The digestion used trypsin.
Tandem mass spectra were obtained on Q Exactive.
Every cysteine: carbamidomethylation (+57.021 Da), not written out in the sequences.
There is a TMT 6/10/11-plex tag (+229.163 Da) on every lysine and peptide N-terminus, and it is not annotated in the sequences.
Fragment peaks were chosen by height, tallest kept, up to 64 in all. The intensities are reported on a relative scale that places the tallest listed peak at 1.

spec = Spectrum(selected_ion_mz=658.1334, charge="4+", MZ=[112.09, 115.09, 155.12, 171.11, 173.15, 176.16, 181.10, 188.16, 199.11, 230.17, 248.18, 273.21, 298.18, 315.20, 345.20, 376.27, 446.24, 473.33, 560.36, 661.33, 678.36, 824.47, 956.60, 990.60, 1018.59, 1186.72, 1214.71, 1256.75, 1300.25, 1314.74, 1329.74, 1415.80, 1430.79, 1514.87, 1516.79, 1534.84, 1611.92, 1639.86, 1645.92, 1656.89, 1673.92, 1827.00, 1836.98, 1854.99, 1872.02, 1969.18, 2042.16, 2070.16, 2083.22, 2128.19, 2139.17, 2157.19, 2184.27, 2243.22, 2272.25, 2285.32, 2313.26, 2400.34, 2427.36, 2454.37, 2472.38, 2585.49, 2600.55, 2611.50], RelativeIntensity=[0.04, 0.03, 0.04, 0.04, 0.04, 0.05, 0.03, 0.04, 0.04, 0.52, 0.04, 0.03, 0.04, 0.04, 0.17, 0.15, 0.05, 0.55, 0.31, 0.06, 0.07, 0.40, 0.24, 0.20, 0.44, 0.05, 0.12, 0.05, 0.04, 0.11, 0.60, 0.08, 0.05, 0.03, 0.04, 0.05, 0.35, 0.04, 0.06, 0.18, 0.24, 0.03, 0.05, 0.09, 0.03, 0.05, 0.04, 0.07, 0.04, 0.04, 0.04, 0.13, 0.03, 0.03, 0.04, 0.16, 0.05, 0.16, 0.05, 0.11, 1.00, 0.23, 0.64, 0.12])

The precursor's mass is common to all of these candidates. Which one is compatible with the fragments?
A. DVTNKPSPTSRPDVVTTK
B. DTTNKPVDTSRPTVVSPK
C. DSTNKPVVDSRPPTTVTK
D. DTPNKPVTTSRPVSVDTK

Option B.

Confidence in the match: 99%
Assignments: 376.27 (y1 +K); 473.33 (y2 +P); 560.36 (y3 +S); 956.60 (y7); 1415.80 (y11); 1514.87 (y12 +V); 1611.92 (y13 +P); 1969.18 (y14 +K); 2083.22 (y15 +N); 2184.27 (y16 +T); 2285.32 (y17 +T); 345.20 (b1 +D); 446.24 (b2 +T); 661.33 (b4 +TN); 1018.59 (b5 +K); 1214.71 (b7 +PV); 1329.74 (b8 +D); 1430.79 (b9 +T); 1673.92 (b11 +SR); 1872.02 (b13 +PT); 2070.16 (b15 +VV); 2157.19 (b16 +S); 1656.89 (b11-NH3); 1854.99 (b13-NH3); 2139.17 (b16-H2O); 990.60 (a5); 1186.72 (a7); 1645.92 (a11); 2042.16 (a15); 171.11 (int. PT-CO); 181.10 (int. PT-H2O); 199.11 (int. PT); 298.18 (int. PTV); 112.09 (Imm-R-NH3); 230.17 (intact tag)